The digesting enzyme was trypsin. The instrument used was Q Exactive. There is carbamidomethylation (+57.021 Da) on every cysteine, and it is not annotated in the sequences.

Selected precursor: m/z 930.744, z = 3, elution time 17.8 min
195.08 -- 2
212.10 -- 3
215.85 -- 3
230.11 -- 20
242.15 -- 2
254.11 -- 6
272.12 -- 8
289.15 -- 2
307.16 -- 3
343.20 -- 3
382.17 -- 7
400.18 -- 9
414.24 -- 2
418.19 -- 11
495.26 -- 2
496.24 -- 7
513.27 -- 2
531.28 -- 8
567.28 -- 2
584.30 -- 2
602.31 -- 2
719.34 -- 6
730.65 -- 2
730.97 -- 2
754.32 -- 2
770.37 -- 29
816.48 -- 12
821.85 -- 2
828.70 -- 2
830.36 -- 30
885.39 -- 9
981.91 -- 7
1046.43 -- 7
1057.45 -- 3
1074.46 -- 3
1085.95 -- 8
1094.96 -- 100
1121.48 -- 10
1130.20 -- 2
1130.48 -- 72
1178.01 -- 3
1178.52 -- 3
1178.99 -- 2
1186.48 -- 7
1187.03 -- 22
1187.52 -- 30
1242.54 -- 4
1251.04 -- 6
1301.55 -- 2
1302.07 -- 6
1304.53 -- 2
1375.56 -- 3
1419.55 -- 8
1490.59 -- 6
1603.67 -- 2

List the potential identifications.
STTQIAPETSDTRTDEGDDHSHYAR (prob. 99%)

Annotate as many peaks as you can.
| m/z | ion |
|---|---|
| 212.10 | internal TQ-18 |
| 230.11 | internal TQ |
| 242.15 | internal QI |
| 272.12 | b3-18 |
| 343.20 | internal TQI |
| 400.18 | b4-18 |
| 418.19 | b4 |
| 513.27 | b5-18 |
| 531.28 | b5 |
| 584.30 | b6-18 |
| 602.31 | b6 |
| 770.37 | y6 |
| 821.85 | y14-17(2+) |
| 830.36 | y14(2+) |
| 885.39 | y7 |
| 981.91 | y17(2+) |
| 1046.43 | y18(2+) |
| 1057.45 | y9 |
| 1085.95 | y19-18(2+) |
| 1094.96 | y19(2+) |
| 1121.48 | y20-18(2+) |
| 1130.48 | y20(2+) |
| 1178.01 | y21-18(2+) |
| 1178.52 | y21-17(2+) |
| 1186.48 | y10 |
| 1187.03 | y21(2+) |
| 1242.54 | y22-17(2+) |
| 1251.04 | y22(2+) |
| 1301.55 | y23(2+) |